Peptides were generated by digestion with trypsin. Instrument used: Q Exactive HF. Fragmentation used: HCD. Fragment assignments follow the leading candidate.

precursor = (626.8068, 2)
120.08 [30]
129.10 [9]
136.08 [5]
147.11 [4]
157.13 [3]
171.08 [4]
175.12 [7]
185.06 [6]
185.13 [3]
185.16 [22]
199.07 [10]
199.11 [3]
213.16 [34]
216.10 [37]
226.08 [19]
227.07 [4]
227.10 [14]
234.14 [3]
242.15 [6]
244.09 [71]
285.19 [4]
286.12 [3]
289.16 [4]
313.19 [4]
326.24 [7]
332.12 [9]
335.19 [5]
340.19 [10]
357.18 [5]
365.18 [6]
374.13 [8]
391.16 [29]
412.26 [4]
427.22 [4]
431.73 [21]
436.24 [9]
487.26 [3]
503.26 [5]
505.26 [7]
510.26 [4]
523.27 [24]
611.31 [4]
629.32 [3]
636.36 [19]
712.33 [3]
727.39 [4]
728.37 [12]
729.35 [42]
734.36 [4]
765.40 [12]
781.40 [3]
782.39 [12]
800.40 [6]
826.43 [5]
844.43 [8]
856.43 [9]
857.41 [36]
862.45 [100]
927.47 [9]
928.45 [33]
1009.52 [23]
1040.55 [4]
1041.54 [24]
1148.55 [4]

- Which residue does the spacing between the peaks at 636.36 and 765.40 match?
  Taking the difference yields 129.04, in agreement with glutamate (E), residue mass 129.04.

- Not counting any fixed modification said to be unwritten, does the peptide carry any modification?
  Negative.

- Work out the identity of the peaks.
  147.11: y1+ +K | 234.14: y2+ +S | 335.19: y3+ +T | 436.24: y4+ +T | 523.27: y5+ +S | 636.36: y6+ +I | 765.40: y7+ +E | 862.45: y8+ +P | 431.73: y8++ | 1009.52: y9+ +F | 505.26: y9++ | 244.09: b2+ +NE | 391.16: b3+ +F | 129.10: y1-H2O+ | 226.08: b2-H2O+ | 227.07: b2-NH3+ | 374.13: b3-NH3+ | 712.33: b6-H2O+ | 216.10: a2+ | 199.11: int PE-CO | 227.10: int PE | 340.19: int PEI | 427.22: int PEIS | 487.26: int FPEI | 120.08: imm F

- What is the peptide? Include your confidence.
  NEFPEISTTSK - 99%

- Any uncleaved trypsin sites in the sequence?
  No.

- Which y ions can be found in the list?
  y1, y2, y3, y4, y5, y6, y7, y8 and y9.

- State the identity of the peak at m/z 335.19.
  The peak at m/z 335.19 is the ion y3+, which here means the last 3 residues (TSK), charge 1+.

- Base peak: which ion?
  Peak m/z 862.45 -> y8+: the last 8 residues (PEISTTSK), charge 1+.